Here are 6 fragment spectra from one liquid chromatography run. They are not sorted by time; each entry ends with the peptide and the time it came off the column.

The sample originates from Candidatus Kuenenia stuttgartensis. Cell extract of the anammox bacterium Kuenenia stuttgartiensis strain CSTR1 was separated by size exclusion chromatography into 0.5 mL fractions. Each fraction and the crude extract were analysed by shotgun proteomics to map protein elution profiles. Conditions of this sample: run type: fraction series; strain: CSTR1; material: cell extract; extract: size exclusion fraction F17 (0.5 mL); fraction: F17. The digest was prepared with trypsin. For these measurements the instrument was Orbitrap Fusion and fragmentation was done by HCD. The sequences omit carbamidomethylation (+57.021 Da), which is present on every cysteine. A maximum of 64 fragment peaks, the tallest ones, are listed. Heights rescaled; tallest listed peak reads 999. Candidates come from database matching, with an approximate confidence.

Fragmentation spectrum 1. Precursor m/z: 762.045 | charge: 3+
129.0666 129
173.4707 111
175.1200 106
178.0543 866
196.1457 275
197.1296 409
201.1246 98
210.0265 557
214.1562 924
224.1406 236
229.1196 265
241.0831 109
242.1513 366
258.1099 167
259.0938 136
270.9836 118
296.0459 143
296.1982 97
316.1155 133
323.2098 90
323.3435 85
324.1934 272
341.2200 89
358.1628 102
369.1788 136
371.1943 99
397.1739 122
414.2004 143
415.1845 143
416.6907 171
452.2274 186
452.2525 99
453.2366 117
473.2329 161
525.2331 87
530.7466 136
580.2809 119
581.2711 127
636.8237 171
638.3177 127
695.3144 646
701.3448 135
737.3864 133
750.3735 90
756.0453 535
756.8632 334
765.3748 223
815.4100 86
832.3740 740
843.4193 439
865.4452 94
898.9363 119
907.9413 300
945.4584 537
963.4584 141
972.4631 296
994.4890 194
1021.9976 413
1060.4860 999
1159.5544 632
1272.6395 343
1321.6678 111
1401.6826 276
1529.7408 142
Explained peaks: y1+ = 175.1200 | y3+ = 452.2274 | y4+ = 581.2711 | y5+ = 695.3144 | y6+ = 832.3740 | y6++ = 416.6907 | y7+ = 945.4584 | y7++ = 473.2329 | y8+ = 1060.4860 | y8++ = 530.7466 | y9+ = 1159.5544 | y9++ = 580.2809 | y10+ = 1272.6395 | y10++ = 636.8237 | y11+ = 1401.6826 | y11++ = 701.3448 | y12+ = 1529.7408 | y12++ = 765.3748 | y14++ = 843.4193 | y15++ = 907.9413 | y16++ = 972.4631 | y17++ = 1021.9976 | b2+ = 242.1513 | b3+ = 341.2200 | y12-NH3++ = 756.8632 | y15-H2O++ = 898.9363 | y16-H2O++ = 963.4584 | b2-H2O+ = 224.1406 | b3-H2O+ = 323.2098 | b3-NH3+ = 324.1934 | b4-H2O+ = 452.2525 | b4-NH3+ = 453.2366 | b6-H2O+ = 638.3177 | b7-H2O+ = 737.3864 | b8-H2O+ = 865.4452 | b9-H2O+ = 994.4890 | b12-H2O+ = 1321.6678 | a2+ = 214.1562 | parent-H2O+++ = 756.0453 | int(VE-CO) = 201.1246 | int(VE) = 229.1196 | int(EE-H2O) = 241.0831 | int(QE) = 258.1099 | int(EE) = 259.0938 | int(EEG) = 316.1155 | int(VEE) = 358.1628 | int(QEL) = 371.1943 | int(EGVQ) = 414.2004 | int(VEEG) = 415.1845
Candidates:
1. QIVEEGVQELVDLHNEYNR: near certain
Elution time: 29.1 minutes

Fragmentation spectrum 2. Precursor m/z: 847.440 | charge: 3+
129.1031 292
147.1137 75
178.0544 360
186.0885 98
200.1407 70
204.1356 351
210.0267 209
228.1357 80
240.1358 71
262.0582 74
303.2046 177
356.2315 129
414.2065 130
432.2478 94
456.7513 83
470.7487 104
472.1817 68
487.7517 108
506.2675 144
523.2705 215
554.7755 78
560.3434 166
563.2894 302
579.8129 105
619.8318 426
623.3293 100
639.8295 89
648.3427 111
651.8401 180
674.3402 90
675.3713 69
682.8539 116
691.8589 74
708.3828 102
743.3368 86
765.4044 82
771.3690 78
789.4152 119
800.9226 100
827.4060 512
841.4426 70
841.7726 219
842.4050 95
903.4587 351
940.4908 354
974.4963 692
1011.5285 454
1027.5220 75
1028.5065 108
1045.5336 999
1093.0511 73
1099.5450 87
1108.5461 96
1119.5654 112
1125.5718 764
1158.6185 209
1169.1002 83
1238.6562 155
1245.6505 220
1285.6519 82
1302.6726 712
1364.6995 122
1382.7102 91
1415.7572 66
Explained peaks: y1+ = 147.1137 | y2+ = 204.1356 | y3+ = 303.2046 | y4+ = 432.2478 | y5+ = 560.3434 | y6+ = 675.3713 | y7+ = 789.4152 | y8+ = 903.4587 | y9+ = 974.4963 | y9++ = 487.7517 | y10+ = 1045.5336 | y10++ = 523.2705 | y11+ = 1158.6185 | y11++ = 579.8129 | y12+ = 1245.6505 | y12++ = 623.3293 | y13+ = 1302.6726 | y13++ = 651.8401 | y14+ = 1415.7572 | y14++ = 708.3828 | y15++ = 765.4044 | y16++ = 800.9226 | y21++ = 1093.0511 | b3+ = 356.2315 | b7+ = 827.4060 | b7++ = 414.2065 | b8+ = 940.4908 | b8++ = 470.7487 | b9+ = 1011.5285 | b9++ = 506.2675 | b10+ = 1125.5718 | b10++ = 563.2894 | b11+ = 1238.6562 | b11++ = 619.8318 | b12++ = 648.3427 | b13+ = 1382.7102 | b13++ = 691.8589 | b21++ = 1119.5654 | b22++ = 1169.1002 | y1-H2O+ = 129.1031 | y10-H2O+ = 1027.5220 | y10-NH3+ = 1028.5065 | y13-NH3+ = 1285.6519 | b10-NH3+ = 1108.5461 | b10-NH3++ = 554.7755 | b12-NH3++ = 639.8295 | b13-H2O+ = 1364.6995 | b13-H2O++ = 682.8539 | parent-H2O+++ = 841.4426 | parent-NH3+++ = 841.7726 | int(AN) = 186.0885 | int(VQ-CO) = 200.1407 | int(VQ) = 228.1357 | int(NQND) = 472.1817
Candidates:
1. KVQNQNDIANIGSIAANNDKEVGK: near certain
Elution time: 20.2 minutes

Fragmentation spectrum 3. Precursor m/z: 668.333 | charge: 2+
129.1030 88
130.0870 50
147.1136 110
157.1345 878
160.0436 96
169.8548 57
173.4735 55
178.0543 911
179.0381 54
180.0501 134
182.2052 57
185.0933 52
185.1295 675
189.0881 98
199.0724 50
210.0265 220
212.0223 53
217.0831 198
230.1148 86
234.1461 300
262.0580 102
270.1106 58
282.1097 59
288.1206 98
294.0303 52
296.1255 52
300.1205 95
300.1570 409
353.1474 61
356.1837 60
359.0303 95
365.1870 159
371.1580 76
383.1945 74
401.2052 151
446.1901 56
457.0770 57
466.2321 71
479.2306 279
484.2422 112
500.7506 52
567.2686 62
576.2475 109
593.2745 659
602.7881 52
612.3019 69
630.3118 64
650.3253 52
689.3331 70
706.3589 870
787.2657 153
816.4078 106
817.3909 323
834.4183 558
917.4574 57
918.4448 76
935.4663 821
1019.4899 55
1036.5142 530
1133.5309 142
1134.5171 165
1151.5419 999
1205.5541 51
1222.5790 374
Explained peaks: y1+ = 147.1136 | y2+ = 234.1461 | y3+ = 365.1870 | y4+ = 479.2306 | y5+ = 593.2745 | y6+ = 706.3589 | y7+ = 834.4183 | y8+ = 935.4663 | y9+ = 1036.5142 | y10+ = 1151.5419 | y11+ = 1222.5790 | b2+ = 185.1295 | b3+ = 300.1570 | b4+ = 401.2052 | b6+ = 630.3118 | y1-H2O+ = 129.1030 | y1-NH3+ = 130.0870 | y5-NH3+ = 576.2475 | y6-NH3+ = 689.3331 | y7-H2O+ = 816.4078 | y7-NH3+ = 817.3909 | y8-H2O+ = 917.4574 | y8-NH3+ = 918.4448 | y9-NH3+ = 1019.4899 | y10-H2O+ = 1133.5309 | y10-NH3+ = 1134.5171 | y10-H2O++ = 567.2686 | y11-NH3+ = 1205.5541 | y11-H2O++ = 602.7881 | b4-H2O+ = 383.1945 | b5-H2O+ = 484.2422 | b6-H2O+ = 612.3019 | a2+ = 157.1345 | int(DT-CO) = 189.0881 | int(DT-H2O) = 199.0724 | int(DT) = 217.0831 | int(TQ) = 230.1148 | int(ADT-H2O) = 270.1106 | int(ADT) = 288.1206 | int(DTTQ) = 446.1901
Candidates:
1. LADTTQLNNMSK: near certain
Elution time: 17.7 minutes

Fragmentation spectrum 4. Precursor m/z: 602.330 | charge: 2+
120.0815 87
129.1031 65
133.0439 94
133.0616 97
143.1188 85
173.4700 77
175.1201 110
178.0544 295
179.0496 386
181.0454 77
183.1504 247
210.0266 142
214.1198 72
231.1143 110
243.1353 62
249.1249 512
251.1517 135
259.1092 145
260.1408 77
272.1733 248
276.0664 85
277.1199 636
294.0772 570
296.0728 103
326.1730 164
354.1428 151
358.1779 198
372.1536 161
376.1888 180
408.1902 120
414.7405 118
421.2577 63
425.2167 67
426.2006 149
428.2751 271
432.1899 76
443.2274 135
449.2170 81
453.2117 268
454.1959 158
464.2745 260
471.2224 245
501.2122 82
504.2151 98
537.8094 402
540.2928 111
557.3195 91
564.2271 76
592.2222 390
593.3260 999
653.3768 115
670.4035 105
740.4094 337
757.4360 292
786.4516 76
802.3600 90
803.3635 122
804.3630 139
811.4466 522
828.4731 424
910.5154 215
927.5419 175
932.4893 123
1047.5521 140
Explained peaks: y1+ = 175.1201 | y2+ = 272.1733 | y3+ = 428.2751 | y4+ = 557.3195 | y5+ = 670.4035 | y6+ = 757.4360 | y7+ = 828.4731 | y7++ = 414.7405 | y8+ = 927.5419 | y8++ = 464.2745 | y9++ = 537.8094 | b2+ = 277.1199 | b3+ = 376.1888 | b8+ = 932.4893 | y4-NH3+ = 540.2928 | y5-NH3+ = 653.3768 | y6-NH3+ = 740.4094 | y7-NH3+ = 811.4466 | y8-NH3+ = 910.5154 | b2-H2O+ = 259.1092 | b3-H2O+ = 358.1779 | a2+ = 249.1249 | parent-H2O++ = 593.3260 | int(LE) = 243.1353 | F immonium = 120.0815
Candidates:
1. EFVASLERPR: near certain
Elution time: 19.0 minutes

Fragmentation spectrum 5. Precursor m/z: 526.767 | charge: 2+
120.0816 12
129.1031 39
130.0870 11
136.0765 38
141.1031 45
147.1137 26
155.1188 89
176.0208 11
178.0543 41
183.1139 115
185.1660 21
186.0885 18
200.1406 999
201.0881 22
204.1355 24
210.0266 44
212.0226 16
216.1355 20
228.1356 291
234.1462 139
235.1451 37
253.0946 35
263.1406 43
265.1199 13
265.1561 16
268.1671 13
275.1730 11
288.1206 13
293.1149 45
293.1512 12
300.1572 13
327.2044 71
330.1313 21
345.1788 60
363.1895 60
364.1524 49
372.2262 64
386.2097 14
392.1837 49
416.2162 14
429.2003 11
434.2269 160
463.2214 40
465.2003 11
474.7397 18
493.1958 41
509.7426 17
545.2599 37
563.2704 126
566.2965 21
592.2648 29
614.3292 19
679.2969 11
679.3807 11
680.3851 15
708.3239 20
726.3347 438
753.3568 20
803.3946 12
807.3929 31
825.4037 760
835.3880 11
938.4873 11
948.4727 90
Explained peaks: y1+ = 147.1137 | y2+ = 234.1462 | y3+ = 363.1895 | y4+ = 434.2269 | y5+ = 563.2704 | y6+ = 726.3347 | y7+ = 825.4037 | y8+ = 938.4873 | b2+ = 228.1356 | b3+ = 327.2044 | y1-H2O+ = 129.1031 | y1-NH3+ = 130.0870 | y2-H2O+ = 216.1355 | y3-H2O+ = 345.1788 | y4-H2O+ = 416.2162 | y5-H2O+ = 545.2599 | y6-H2O+ = 708.3239 | y7-H2O+ = 807.3929 | a2+ = 200.1406 | int(EA) = 201.0881 | int(VY-CO) = 235.1451 | int(VY) = 263.1406 | int(YE-CO) = 265.1199 | int(AES) = 288.1206 | int(YE) = 293.1149 | int(EAE) = 330.1313 | int(YEA) = 364.1524 | int(VYE) = 392.1837 | int(VYEA) = 463.2214 | int(YEAE) = 493.1958 | Y immonium = 136.0765
Candidates:
1. NIVYEAESK: near certain
Elution time: 16.6 minutes

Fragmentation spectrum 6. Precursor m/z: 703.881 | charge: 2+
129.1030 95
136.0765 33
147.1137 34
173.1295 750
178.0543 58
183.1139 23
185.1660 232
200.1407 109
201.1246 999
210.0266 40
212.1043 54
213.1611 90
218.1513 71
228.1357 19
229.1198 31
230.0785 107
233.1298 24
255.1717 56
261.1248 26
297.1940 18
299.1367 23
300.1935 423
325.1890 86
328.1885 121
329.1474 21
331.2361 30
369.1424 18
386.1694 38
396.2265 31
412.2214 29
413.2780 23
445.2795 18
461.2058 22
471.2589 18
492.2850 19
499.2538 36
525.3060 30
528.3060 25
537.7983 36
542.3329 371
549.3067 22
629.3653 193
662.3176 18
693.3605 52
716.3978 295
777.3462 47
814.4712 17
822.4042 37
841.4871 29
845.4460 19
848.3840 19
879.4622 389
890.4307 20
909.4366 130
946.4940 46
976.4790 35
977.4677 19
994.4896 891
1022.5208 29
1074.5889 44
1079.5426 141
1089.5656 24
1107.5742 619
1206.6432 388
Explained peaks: y1+ = 147.1137 | y2+ = 218.1513 | y3+ = 331.2361 | y4+ = 445.2795 | y5+ = 542.3329 | y6+ = 629.3653 | y7+ = 716.3978 | y8+ = 879.4622 | y9+ = 994.4896 | y10+ = 1107.5742 | y11+ = 1206.6432 | b2+ = 201.1246 | b3+ = 300.1935 | b4+ = 413.2780 | b5+ = 528.3060 | y1-H2O+ = 129.1030 | y2-H2O+ = 200.1407 | y5-NH3+ = 525.3060 | y9-H2O+ = 976.4790 | y9-NH3+ = 977.4677 | y10-H2O+ = 1089.5656 | b2-H2O+ = 183.1139 | a2+ = 173.1295 | int(VI-CO) = 185.1660 | int(PN) = 212.1043 | int(VI) = 213.1611 | int(NI) = 228.1357 | int(ID) = 229.1198 | int(SPN) = 299.1367 | int(PNI) = 325.1890 | int(VID) = 328.1885 | int(SSPN) = 386.1694 | int(PNIA) = 396.2265 | int(SPNI) = 412.2214 | Y immonium = 136.0765
Candidates:
1. TVVIDYSSPNIAK: near certain
Elution time: 22.0 minutes